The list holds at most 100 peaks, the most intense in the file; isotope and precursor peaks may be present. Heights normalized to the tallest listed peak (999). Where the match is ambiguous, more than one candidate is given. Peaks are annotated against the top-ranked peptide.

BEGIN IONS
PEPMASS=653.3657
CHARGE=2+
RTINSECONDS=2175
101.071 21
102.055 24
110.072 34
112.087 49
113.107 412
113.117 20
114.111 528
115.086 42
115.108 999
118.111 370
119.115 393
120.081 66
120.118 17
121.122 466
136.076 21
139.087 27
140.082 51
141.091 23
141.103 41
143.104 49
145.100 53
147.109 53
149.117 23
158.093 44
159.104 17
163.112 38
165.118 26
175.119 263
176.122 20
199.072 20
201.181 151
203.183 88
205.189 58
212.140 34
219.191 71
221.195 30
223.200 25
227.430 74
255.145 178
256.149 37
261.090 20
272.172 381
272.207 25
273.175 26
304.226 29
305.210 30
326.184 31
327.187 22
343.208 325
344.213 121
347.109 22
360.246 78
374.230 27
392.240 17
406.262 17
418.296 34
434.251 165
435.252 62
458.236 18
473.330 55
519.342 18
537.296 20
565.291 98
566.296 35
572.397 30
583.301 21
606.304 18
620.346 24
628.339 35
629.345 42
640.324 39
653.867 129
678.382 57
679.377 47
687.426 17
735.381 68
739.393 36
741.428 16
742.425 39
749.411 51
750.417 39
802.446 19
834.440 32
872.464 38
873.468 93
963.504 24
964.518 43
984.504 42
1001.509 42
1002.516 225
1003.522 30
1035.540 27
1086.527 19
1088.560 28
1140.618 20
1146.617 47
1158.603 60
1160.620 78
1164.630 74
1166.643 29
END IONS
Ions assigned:
| m/z | ion |
|---|---|
| 175.119 | y1+ +R |
| 272.172 | y2+ +P |
| 343.208 | y3+ +A |
| 458.236 | y4+ +D |
| 628.339 | y6+ +AV |
| 741.428 | y7+ +L |
| 872.464 | y8+ +M |
| 434.251 | b1+ +(itraq8)-E |
| 565.291 | b2+ +M |
| 678.382 | b3+ +L |
| 749.411 | b4+ +A |
| 963.504 | b6+ +VD |
| 158.093 | y1-NH3+ |
| 255.145 | y2-NH3+ |
| 326.184 | y3-NH3+ |
| 406.262 | a1+ |
| 537.296 | a2+ |
| 102.055 | imm(E) |
| 112.087 | imm(R-NH3) |
| 305.210 | intact tag |
| 113.107 | reporter |
| 113.117 | reporter |
| 114.111 | reporter |
| 115.108 | reporter |
| 118.111 | reporter |
| 119.115 | reporter |
| 120.118 | reporter |
| 121.122 | reporter |
| 176.122 | y1+ isotope |
| 256.149 | y2-NH3+ isotope |
| 273.175 | y2+ isotope |
| 344.213 | y3+ isotope |
| 435.252 | b1+ isotope |
| 566.296 | b2+ isotope |
| 750.417 | b4+ isotope |
Sequence: (itraq8)-EMLAVDAPR [0.90]
Chemical formula: C49[13C]7H96N15[15N]O17S; Calculated mass: 1304.7065 Da; Precursor mass error: +7.9 ppm; Bond coverage: 8 of 8

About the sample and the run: organism=Capra hircus. Recorded for this sample: strain: Anhui white goat; material: ovary; itraq mix: prepubertal and pubertal ovaries. Proteolysis: trypsin. Analysis was carried out on Q Exactive HF.